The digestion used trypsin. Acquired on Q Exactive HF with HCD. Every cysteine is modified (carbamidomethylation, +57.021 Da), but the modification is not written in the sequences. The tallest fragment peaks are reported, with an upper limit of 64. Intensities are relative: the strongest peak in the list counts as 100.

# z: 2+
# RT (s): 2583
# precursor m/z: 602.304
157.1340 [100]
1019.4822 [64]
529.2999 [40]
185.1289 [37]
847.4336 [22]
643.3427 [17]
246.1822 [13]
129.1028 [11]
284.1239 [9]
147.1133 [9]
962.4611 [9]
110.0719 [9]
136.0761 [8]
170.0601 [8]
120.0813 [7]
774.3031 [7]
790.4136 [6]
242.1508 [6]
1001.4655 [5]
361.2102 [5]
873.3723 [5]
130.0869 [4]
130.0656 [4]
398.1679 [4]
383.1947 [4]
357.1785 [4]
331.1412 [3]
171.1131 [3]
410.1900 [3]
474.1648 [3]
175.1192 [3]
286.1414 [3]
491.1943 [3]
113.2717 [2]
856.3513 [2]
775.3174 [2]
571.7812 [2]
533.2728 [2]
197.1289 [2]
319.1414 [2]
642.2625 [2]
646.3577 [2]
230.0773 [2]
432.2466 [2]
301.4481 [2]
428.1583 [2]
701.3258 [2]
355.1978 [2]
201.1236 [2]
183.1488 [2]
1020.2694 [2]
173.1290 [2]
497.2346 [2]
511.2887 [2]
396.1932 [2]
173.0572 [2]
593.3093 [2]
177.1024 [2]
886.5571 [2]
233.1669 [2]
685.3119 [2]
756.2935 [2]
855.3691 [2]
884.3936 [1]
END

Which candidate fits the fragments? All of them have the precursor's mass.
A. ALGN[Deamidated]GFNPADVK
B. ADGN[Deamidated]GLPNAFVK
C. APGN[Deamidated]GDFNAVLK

Option A, ALGN[Deamidated]GFNPADVK. Counting the matched b and y ions gives 13 for A, 2 for B and 3 for C.

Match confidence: 0.99
Fragment annotation:
ion	m/z
Imm-F	120.08
y1-H2O	129.10
y1-NH3	130.09
y1	147.11
a2	157.13
int(LG)	171.11
int(GN[Deamidated])	173.06
b2	185.13
int(GN[Deamidated]G)	230.08
b3	242.15
y2	246.18
int(PAD)	284.12
int(LGN[Deamidated])	286.14
int(GFN)	319.14
b4	357.18
y3	361.21
int(PADV)	383.19
b5-H2O	396.19
int(NPAD)	398.17
y4	432.25
y5-H2O	511.29
y5	529.30
y6	643.34
y7	790.41
y8	847.43
y9	962.46
y10-H2O	1001.47
y10	1019.48